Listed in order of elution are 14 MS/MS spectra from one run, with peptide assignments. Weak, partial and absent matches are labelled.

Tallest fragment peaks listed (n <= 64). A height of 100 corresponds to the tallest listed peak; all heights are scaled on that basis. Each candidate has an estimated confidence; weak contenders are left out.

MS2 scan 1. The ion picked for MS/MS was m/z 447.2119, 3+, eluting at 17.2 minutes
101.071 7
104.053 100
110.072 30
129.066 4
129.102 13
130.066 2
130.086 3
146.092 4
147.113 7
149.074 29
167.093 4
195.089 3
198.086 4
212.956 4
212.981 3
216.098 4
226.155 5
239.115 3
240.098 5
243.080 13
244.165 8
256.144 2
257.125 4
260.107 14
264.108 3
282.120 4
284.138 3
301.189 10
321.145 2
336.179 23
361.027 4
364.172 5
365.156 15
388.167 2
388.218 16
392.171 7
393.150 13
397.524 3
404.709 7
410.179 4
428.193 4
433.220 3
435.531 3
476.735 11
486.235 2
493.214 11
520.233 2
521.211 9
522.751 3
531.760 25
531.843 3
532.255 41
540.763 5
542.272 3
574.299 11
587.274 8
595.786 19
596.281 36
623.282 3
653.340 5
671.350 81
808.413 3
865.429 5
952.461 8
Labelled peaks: y1+ (147.11), y2+ (244.17), y3+ (301.19), y4+ (388.22), y5+ (574.30), y6+ (671.35), y6++ (336.18), y7+ (808.41), y7++ (404.71), y8+ (865.43), y8++ (433.22), y9+ (952.46), y9++ (476.74), y10++ (540.76), b2+ (260.11), b3+ (388.17), b9++ (520.23), y1-H2O+ (129.10), y1-NH3+ (130.09), y2-H2O+ (226.16), y6-H2O+ (653.34), y10-H2O++ (531.76), y10-NH3++ (532.26), y11-H2O++ (595.79), y11-NH3++ (596.28), b2-NH3+ (243.08), GH-CO internal (167.09), GH internal (195.09), QS-H2O internal (198.09), QS internal (216.10), PW-CO internal (256.14), QQ internal (257.13), SGH-H2O internal (264.11), SGH internal (282.12), PW internal (284.14), QSGH internal (410.18), PWSG internal (428.19), immonium Q (101.07), immonium M (104.05), immonium H (110.07)
Best candidate: MQQSGHPWSGPK (confidence 0.99)
Modifications: none
Chemical formula: C58H86N18O17S
Monoisotopic mass: 1338.6139 Da
Bond coverage: 10 of 11
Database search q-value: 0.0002
Protein: Peroxisomal bifunctional enzyme (EHHADH, A0AAA9SND8)
Precursor neutral mass: 1338.614 Da

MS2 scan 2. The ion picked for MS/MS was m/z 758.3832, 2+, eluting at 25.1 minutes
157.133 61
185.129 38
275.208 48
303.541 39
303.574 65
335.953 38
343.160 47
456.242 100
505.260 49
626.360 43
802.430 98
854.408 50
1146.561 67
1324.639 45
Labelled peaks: y2+ (275.21), y4+ (505.26), y7+ (802.43), y10+ (1146.56), b2+ (185.13), a2+ (157.13)
Best candidate: ALGQSQEPSLN[Deamidated]DKK (confidence 0.80)
Precursor neutral mass: 1514.752 Da

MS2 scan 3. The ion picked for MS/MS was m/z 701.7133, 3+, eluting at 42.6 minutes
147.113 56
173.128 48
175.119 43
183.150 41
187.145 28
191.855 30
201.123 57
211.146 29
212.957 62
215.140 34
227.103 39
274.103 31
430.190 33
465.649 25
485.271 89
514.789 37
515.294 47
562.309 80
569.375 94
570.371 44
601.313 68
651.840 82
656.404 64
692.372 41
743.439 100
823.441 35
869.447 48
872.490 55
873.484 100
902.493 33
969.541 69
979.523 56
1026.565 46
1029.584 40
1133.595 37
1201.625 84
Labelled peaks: y1+ (175.12), y5+ (569.38), y6+ (656.40), y7+ (743.44), y8+ (872.49), y9+ (969.54), y9++ (485.27), y10+ (1026.57), y11++ (562.31), b2+ (215.14), b8+ (823.44), b10+ (979.52), b12+ (1133.60), a2+ (187.15), PE internal (227.10)
Best candidate: ITAVAHTEVGPGPESSPVVVR isolated at M+1 (confidence 0.99)
Modifications: none
Chemical formula: C92H152N26O30
Monoisotopic mass: 2101.1168 Da
Bond coverage: 10 of 20
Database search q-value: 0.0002
Protein: protein-tyrosine-phosphatase (PTPRS, E1BIU8)
Precursor neutral mass: 2102.118 Da (M+1 peak)

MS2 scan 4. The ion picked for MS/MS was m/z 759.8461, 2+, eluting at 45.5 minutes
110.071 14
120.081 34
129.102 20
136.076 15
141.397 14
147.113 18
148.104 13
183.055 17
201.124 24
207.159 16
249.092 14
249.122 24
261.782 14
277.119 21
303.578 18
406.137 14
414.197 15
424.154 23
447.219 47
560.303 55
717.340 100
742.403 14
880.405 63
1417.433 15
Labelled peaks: y1+ (147.11), y7+ (717.34), y8+ (880.41), b2+ (277.12), b3+ (424.15), y1-H2O+ (129.10), a2+ (249.12), M[Oxidation]T internal (249.09), immonium F (120.08), immonium Y (136.08)
Best candidate: FEM[Oxidation]TLYPDATEGK isolated at M+1 (confidence 0.90)
Modifications: oxidation on M3
Chemical formula: C67H100N14O24S
Monoisotopic mass: 1516.6756 Da
Bond coverage: 5 of 12
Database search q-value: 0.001
Protein: Vacuolar protein sorting 13 homolog C (VPS13C, E1BPX1)
Precursor neutral mass: 1517.678 Da (M+1 peak)

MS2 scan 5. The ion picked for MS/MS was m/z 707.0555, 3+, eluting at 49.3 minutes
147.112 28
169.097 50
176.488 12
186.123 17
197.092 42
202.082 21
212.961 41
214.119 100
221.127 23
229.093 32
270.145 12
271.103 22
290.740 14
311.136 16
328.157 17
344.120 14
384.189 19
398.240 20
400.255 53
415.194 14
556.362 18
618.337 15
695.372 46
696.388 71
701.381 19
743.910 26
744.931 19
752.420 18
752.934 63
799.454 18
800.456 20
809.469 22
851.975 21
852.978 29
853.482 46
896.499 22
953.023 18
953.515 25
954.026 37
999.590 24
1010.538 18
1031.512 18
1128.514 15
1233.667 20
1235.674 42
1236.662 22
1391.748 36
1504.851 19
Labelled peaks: none
Best candidate: not identified
Precursor neutral mass: 2118.145 Da

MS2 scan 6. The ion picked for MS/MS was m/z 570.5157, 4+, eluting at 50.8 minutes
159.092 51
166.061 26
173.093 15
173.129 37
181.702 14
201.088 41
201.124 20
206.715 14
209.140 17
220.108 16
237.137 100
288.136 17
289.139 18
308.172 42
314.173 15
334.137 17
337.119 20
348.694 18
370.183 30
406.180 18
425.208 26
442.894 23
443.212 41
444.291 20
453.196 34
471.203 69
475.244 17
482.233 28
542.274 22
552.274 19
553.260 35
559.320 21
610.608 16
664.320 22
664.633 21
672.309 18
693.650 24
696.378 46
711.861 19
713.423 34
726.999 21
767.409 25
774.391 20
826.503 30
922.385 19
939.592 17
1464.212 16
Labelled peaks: y4+ (444.29), y5+ (559.32), y6+ (696.38), y6++ (348.69), y18+++ (727.00), b2+ (201.12), a2+ (173.13), immonium W (159.09)
Best candidate: VTSYC[Propionamide]HETM[Oxidation]TGWVHDVLGR isolated at M+1 (confidence 0.80) or VTSYC[Propionamide]HETMTGW[Oxidation]VHDVLGR isolated at M+1 (confidence 0.05)
These differ only in where the modification sits.
Precursor neutral mass: 2278.034 Da (M+1 peak)

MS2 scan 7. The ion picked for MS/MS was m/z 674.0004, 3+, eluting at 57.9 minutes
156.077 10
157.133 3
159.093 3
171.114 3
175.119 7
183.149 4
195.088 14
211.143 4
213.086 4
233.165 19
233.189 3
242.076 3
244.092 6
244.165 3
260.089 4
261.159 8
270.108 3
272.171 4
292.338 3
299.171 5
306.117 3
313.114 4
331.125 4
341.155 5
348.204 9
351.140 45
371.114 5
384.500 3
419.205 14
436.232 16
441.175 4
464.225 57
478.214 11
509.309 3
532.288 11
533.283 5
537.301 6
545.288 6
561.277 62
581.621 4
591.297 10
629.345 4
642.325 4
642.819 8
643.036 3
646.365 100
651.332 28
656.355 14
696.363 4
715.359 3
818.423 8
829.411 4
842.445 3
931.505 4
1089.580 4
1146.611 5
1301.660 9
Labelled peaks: y1+ (156.08), y3+ (341.16), y4+ (478.21), y5+ (591.30), y7+ (818.42), y8+ (931.51), y10+ (1089.58), y10++ (545.29), y12+ (1301.66), y12++ (651.33), y14++ (715.36), b2+ (261.16), y12-H2O++ (642.33), y12-NH3++ (642.82), a2+ (233.17), DSG-H2O internal (242.08), DSG internal (260.09), PDG internal (270.11), QDS-H2O internal (313.11), QDS internal (331.13), IHGQ internal (436.23)
Best candidate: LFQDSGAPDGTLNIIHGQH (confidence 0.99)
Modifications: none
Chemical formula: C88H134N26O29
Monoisotopic mass: 2018.9810 Da
Bond coverage: 10 of 18
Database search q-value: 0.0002
Protein: Methylmalonate-semialdehyde/malonate-semialdehyde dehydrogenase [acylating], mitochondrial (ALDH6A1, Q07536)
Precursor neutral mass: 2018.979 Da
Cleavage: one end was not made by the enzyme

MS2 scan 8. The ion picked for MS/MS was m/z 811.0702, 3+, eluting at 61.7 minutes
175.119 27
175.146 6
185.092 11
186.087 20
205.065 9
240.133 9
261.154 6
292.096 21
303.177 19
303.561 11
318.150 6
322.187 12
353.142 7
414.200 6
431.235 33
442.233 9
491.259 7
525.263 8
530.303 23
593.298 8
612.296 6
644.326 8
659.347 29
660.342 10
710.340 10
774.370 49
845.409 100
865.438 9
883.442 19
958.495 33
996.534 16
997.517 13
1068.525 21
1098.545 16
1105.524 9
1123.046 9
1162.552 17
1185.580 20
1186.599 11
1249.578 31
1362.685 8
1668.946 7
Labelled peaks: y1+ (175.12), y2+ (303.18), y3+ (431.24), y4+ (530.30), y5+ (659.35), y6+ (774.37), y7+ (845.41), y8+ (958.50), y9+ (1105.52), y10+ (1162.55), y11+ (1249.58), y12+ (1362.69), y22++ (1123.05), b2+ (186.09), b8+ (710.34), b12+ (1068.53), y7-H2O++ (414.20), y10-CH4SO+ (1098.55), y11-CH4SO+ (1185.58), b4-NH3+ (353.14), PS internal (185.09), GM[Oxidation] internal (205.07), PAA internal (240.13), SGM[Oxidation] internal (292.10), GM[Oxidation]I internal (318.15), PSPAAT internal (525.26)
Best candidate: NAPSPAATSSLAISGM[Oxidation]IADEVQQR isolated at M+1 (confidence 0.99)
Modifications: oxidation on M16
Chemical formula: C100H168N30O38S
Monoisotopic mass: 2429.1857 Da
Bond coverage: 14 of 23
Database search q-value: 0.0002
Protein: L-2-hydroxyglutarate dehydrogenase, mitochondrial (L2HGDH, A7MBI3)
Precursor neutral mass: 2430.189 Da (M+1 peak)

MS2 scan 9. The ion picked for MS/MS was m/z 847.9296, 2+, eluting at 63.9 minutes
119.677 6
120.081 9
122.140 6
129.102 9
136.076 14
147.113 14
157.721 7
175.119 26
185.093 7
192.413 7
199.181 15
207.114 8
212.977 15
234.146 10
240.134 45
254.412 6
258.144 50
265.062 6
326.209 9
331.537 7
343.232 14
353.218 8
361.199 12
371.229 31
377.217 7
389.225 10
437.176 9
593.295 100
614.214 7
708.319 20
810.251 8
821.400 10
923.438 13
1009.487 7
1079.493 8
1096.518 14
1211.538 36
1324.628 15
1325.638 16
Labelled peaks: y1+ (147.11), y2+ (234.15), y5+ (593.30), y6+ (708.32), y7+ (821.40), y9+ (1009.49), y10+ (1096.52), y11+ (1211.54), y12+ (1324.63), b3+ (258.14), b4+ (371.23), y1-H2O+ (129.10), y10-NH3+ (1079.49), b3-H2O+ (240.13), b4-H2O+ (353.22), a4+ (343.23), y12+ isotope (1325.64)
Best candidate: GSLLIDSSTIDP[Oxidation]M[Oxidation]VSK (confidence 0.75)
Precursor neutral mass: 1693.845 Da

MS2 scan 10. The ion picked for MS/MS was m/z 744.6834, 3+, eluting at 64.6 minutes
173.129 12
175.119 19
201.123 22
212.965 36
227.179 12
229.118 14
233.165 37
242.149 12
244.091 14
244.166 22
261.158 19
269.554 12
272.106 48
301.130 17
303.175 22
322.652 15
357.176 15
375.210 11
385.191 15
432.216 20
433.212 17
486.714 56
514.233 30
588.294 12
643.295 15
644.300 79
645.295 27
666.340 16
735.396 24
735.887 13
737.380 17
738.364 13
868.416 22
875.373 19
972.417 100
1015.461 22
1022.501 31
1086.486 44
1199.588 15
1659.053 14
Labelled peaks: y1+ (175.12), y2+ (303.18), y3+ (432.22), y5+ (644.30), y5++ (322.65), y7+ (875.37), y8+ (972.42), y8++ (486.71), b2+ (261.16), b4+ (433.21), a2+ (233.17), DL-CO internal (201.12), DL internal (229.12), QL internal (242.15), DQ internal (244.09), C[Propionamide]P internal (272.11), QLD internal (357.18)
Best candidate: IFGDLTQQLDQPGC[Propionamide]PDEQR isolated at M+1 (confidence 0.80)
Precursor neutral mass: 2231.028 Da (M+1 peak)

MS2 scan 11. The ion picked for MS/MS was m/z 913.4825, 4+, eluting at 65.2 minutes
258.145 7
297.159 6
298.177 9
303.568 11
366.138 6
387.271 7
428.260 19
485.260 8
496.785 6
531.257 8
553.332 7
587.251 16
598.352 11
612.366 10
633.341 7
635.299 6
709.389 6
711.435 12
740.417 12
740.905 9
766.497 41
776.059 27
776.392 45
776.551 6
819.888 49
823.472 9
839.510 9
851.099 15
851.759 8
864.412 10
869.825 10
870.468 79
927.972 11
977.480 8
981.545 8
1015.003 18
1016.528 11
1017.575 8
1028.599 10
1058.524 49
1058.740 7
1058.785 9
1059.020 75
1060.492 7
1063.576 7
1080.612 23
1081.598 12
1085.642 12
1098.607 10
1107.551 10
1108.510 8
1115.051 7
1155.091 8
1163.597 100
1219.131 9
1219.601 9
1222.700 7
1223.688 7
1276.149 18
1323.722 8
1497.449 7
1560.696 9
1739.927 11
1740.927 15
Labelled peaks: y4+ (428.26), y7+ (766.50), y10+ (1085.64), y11+ (1222.70), y16+ (1739.93), y16++ (870.47), y17++ (927.97), y18++ (1015.00), y19++ (1058.52), y20++ (1115.05), y21++ (1163.60), y21+++ (776.06), y23++ (1276.15), y23+++ (851.10), b3+ (258.15), b6+ (598.35), b7+ (711.44), b8+ (839.51), b11+ (1098.61), b13+ (1323.72), y21-NH3++ (1155.09), b11-H2O+ (1080.61), b11-NH3+ (1081.60), PIS internal (298.18), PISC[Propionamide]D internal (587.25), y21+++ isotope (776.39), y19++ isotope (1059.02), y16+ isotope (1740.93)
Best candidate: VTGVQLLQTSAPQPISC[Propionamide]DPSTMTHGYVPIKPGVR isolated at M+2 (confidence 0.90)
Modifications: propionamide on C17
Chemical formula: C160H262N44O49S2
Monoisotopic mass: 3647.8804 Da
Bond coverage: 15 of 33
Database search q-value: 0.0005
Protein: Epoxide hydrolase 2 (EPHX2, F6QS88)
Precursor neutral mass: 3649.901 Da (M+2 peak)

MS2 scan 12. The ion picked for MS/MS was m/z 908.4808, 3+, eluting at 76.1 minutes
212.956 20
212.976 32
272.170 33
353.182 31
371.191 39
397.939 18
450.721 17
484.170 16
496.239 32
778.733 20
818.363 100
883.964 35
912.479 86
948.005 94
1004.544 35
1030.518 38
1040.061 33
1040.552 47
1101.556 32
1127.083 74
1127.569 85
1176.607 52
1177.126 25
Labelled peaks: y16++ (883.96), y17++ (912.48), y18++ (948.01), y19++ (1004.54), y20++ (1040.06), y21++ (1127.08), y22++ (1176.61), b3+ (371.19), y9-NH3+ (1040.55), b3-H2O+ (353.18)
Best candidate: EIQVC[Propionamide]ALAGPNQGIAEILMNRPSAR isolated at M+1 (confidence 0.90)
Modifications: propionamide on C5
Chemical formula: C115H196N36O36S2
Monoisotopic mass: 2721.4054 Da
Bond coverage: 7 of 24
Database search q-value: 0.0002
Protein: Enoyl-CoA hydratase domain-containing protein 2, mitochondrial (ECHDC2, Q2TBT3)
Precursor neutral mass: 2722.421 Da (M+1 peak)

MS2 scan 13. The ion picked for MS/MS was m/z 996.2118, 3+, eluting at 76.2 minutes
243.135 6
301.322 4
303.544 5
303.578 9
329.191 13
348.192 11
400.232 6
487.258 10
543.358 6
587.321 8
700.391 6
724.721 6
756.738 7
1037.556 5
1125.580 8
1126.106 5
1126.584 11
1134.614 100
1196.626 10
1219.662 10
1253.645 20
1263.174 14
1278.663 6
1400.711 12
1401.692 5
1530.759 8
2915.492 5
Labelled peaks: y5+ (543.36), y19++ (1037.56), y21++ (1134.61), y23++ (1219.66), y24++ (1263.17), b3+ (348.19), b24++ (1278.66), y21-NH3++ (1126.11), b6-H2O+ (587.32), b7-H2O+ (700.39)
Best candidate: TVFLSGLPPPQAQPDREPAQVVDLAALR isolated at M+1 (confidence 0.90)
Modifications: none
Chemical formula: C134H217N37O40
Monoisotopic mass: 2984.6084 Da
Bond coverage: 7 of 27
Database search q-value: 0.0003
Protein: Large ribosomal subunit protein mL65 (MRPS30, P82924)
Precursor neutral mass: 2985.614 Da (M+1 peak)

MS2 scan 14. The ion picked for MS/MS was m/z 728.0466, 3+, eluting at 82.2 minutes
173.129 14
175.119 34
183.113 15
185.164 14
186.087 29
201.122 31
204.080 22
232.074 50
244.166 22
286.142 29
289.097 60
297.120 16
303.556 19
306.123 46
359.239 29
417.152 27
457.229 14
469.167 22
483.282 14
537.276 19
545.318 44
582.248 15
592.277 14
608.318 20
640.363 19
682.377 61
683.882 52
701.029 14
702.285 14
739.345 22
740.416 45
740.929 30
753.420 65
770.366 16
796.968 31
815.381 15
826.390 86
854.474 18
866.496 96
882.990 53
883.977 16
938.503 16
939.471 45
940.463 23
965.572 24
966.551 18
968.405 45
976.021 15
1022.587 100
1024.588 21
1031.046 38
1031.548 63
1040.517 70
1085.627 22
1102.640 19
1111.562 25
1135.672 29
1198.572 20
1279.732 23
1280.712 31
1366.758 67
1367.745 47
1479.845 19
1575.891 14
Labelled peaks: y1+ (175.12), y3+ (359.24), y4+ (545.32), y5+ (682.38), y6+ (753.42), y7+ (866.50), y8+ (965.57), y8++ (483.28), y9+ (1022.59), y10+ (1135.67), y12+ (1279.73), y12++ (640.36), y13+ (1366.76), y13++ (683.88), y14+ (1479.85), y14++ (740.42), y15++ (796.97), y16++ (854.47), y17++ (882.99), b2+ (232.07), b3+ (289.10), b4+ (417.15), b7+ (702.29), b8+ (815.38), y15-NH3+ (1575.89), y18-NH3++ (938.50), a2+ (204.08), LS-CO internal (173.13), LS-H2O internal (183.11), GQ internal (186.09), LS internal (201.12), GDL internal (286.14)
Best candidate: C[Propionamide]GGQGDLLSGSLGVLAHWALR isolated at M+1 (confidence 0.99)
Modifications: propionamide on C1
Chemical formula: C95H153N29O28S
Monoisotopic mass: 2180.1161 Da
Bond coverage: 17 of 20
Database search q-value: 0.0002
Protein: ATP-dependent (S)-NAD(P)H-hydrate dehydratase (NAXD, E1BNQ4)
Precursor neutral mass: 2181.118 Da (M+1 peak)

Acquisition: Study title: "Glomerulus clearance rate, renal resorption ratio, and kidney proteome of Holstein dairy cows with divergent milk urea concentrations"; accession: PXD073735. Organism(s): Bos taurus. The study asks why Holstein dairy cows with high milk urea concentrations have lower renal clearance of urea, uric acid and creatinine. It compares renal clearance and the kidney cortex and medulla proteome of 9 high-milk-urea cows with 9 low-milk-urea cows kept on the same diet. Sample details: strain: German Holstein; material: kidney cortex and medulla; medium: total mixed ration, 15% crude protein. Digestion: trypsin. The experiment used Q Exactive HF as its mass spectrometer.